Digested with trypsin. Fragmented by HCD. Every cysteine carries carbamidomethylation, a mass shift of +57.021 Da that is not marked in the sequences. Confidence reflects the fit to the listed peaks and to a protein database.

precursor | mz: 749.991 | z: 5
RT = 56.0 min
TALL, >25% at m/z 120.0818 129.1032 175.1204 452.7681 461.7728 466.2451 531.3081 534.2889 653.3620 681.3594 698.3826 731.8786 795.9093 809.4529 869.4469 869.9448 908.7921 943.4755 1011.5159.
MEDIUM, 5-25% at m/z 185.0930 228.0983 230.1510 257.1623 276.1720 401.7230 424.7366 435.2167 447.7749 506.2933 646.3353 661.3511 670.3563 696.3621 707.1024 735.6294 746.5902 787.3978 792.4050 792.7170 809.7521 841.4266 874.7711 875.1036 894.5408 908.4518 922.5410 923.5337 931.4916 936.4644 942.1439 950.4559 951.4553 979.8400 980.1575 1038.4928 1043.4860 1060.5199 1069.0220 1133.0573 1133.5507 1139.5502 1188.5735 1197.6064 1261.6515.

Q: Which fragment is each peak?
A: y1+ = 175.1204; y4+ = 531.3081; y5+ = 646.3353; y6++ = 401.7230; y7+ = 931.4916; y7++ = 466.2451; y8+ = 1060.5199; y11++ = 696.3621; y12++ = 731.8786; y13++ = 795.9093; y14++ = 869.4469; y16++ = 1011.5159; y17++ = 1069.0220; y18++ = 1133.0573; y21+++ = 874.7711; y22+++ = 908.4518; y23+++ = 942.1439; y24+++ = 979.8400; b3+ = 435.2167; b4+ = 534.2889; b5+ = 681.3594; b6+ = 809.4529; b7+ = 922.5410; b7++ = 461.7728; b16+++ = 670.3563; y2-NH3+ = 257.1623; y8-NH3+ = 1043.4860; y13-NH3++ = 787.3978; y19-NH3++ = 1188.5735; b7-H2O++ = 452.7681; a4+ = 506.2933; a5+ = 653.3620; a7+ = 894.5408; precursor-NH3^5 = 746.5902; int. TK = 230.1510; int. FK = 276.1720; imm. F = 120.0818; y14++ M+1 = 869.9448; y21+++ M+1 = 875.1036; y22+++ M+1 = 908.7921; y18++ M+1 = 1133.5507

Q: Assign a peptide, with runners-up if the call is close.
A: RMFVFKITTTKQQDHFFQAAFLEERDAWVR [confident, 99%]

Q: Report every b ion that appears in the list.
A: b3, b4, b5, b6, b7 and b16.

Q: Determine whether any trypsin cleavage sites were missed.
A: Missed sites: 4, after R1, K6, K11 and R25.

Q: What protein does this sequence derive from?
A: Pleckstrin (PLEK, P08567), residues 65 to 94.

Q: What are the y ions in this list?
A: y1, y4, y5, y6, y7, y8, y11, y12, y13, y14, y16, y17, y18, y21, y22, y23 and y24.